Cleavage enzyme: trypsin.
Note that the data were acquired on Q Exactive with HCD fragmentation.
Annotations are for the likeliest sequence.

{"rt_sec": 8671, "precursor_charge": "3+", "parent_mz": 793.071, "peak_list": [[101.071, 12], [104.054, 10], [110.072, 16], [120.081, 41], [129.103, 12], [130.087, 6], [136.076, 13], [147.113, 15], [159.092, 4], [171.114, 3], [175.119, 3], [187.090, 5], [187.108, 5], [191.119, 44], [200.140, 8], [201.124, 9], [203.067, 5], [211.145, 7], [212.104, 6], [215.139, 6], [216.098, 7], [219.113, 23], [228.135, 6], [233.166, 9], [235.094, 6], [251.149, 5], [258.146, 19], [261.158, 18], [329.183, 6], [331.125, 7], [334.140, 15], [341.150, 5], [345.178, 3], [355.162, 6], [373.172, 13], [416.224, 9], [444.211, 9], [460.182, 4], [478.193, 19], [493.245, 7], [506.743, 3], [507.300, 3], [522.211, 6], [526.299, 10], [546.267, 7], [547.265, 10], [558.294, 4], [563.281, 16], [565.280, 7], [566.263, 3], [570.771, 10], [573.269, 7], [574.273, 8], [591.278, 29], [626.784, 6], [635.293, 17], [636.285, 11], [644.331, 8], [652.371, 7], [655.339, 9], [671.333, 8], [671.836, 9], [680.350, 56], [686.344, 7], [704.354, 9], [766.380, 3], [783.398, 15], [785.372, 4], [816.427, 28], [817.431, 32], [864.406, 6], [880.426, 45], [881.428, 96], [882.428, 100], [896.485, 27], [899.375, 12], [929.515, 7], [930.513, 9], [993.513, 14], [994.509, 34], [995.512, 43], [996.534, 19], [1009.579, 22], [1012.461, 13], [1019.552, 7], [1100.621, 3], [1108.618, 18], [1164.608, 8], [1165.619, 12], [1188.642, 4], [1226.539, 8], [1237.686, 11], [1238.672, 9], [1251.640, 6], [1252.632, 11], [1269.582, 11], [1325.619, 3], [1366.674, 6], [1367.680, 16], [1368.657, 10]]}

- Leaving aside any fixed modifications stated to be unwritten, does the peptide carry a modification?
  Modifications to report: none.

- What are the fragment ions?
  y(1) at 147.113, y(4) at 526.299, y(5) at 655.339, y(6) at 783.398, y(7) at 896.485, y(8) at 1009.579, y(9) at 1108.618, y(10) at 1237.686, b(8) at 899.375, b(9) at 1012.461, b(9)(2+) at 506.743, b(10)(2+) at 570.771, b(11) at 1269.582, b(11)(2+) at 635.293, b(12) at 1368.657, y(1)-18 at 129.103, y(1)-17 at 130.087, y(2)-18 at 258.146, y(6)-17 at 766.380, y(14)-18(2+) at 816.427, b(11)-17(2+) at 626.784, a(2) at 235.094, immonium Q at 101.071, immonium M at 104.054, immonium H at 110.072

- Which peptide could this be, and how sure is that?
  MMNTHLGNIQEVILQEHLEK (99%)

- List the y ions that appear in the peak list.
  y1, y4, y5, y6, y7, y8, y9 and y10.

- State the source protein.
  TBC1 domain family member 5 (TBC1D5, A0A8V0X5W4, Gallus gallus), residues 642 to 661.

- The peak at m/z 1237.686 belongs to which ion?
  The ion observed at m/z 1237.686 is y(10). It represents the last 10 residues (EVILQEHLEK), charge 1+.

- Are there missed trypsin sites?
  No, none.